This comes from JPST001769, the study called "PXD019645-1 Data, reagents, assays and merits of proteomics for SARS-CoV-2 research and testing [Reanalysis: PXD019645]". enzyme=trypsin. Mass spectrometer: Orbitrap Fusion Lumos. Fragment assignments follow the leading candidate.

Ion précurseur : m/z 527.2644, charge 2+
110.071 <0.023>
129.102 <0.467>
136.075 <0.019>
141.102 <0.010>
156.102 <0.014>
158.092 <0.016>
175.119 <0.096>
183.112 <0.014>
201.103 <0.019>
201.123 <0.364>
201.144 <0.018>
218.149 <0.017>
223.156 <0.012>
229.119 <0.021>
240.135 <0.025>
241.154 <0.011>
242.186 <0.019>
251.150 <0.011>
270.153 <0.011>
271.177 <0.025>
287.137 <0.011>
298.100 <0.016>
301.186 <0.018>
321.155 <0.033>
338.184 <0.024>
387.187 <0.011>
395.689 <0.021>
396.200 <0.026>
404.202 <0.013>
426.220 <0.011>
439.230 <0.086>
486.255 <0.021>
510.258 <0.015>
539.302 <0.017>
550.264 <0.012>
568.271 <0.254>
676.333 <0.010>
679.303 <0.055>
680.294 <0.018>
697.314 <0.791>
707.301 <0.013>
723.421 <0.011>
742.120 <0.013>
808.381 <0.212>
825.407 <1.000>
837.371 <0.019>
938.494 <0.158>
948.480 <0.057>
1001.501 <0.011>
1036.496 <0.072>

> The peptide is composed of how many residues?
8 residues in total.

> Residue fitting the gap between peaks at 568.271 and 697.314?
The difference is 129.043, which corresponds to glutamate (E), residue mass 129.043.

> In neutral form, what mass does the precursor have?
Evaluating 2 × (m/z − 1.00728) gives 1052.514 Da.

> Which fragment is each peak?
175.12 (y1); 338.18 (y2); 439.23 (y3); 568.27 (y4); 697.31 (y5); 825.41 (y6); 938.49 (y7); 229.12 (b2); 486.26 (b4); 158.09 (y1-NH3); 321.16 (y2-NH3); 550.26 (y4-H2O); 679.30 (y5-H2O); 680.29 (y5-NH3); 808.38 (y6-NH3); 404.20 (y6-H2O 2+); 201.12 (a2); 242.19 (internal IK); 387.19 (internal KEE); 136.08 (Imm-Y)

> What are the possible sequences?
DIKEETYR (prob. 99%)

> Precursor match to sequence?
Theoretical m/z = 527.2642, thus error = +0.4 ppm.

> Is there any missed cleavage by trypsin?
Missed after K3; count 1.

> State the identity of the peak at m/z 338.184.
The peak at m/z 338.184 is assigned to y2, which represents the last 2 residues (YR), charge 1+.

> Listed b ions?
b2 and b4.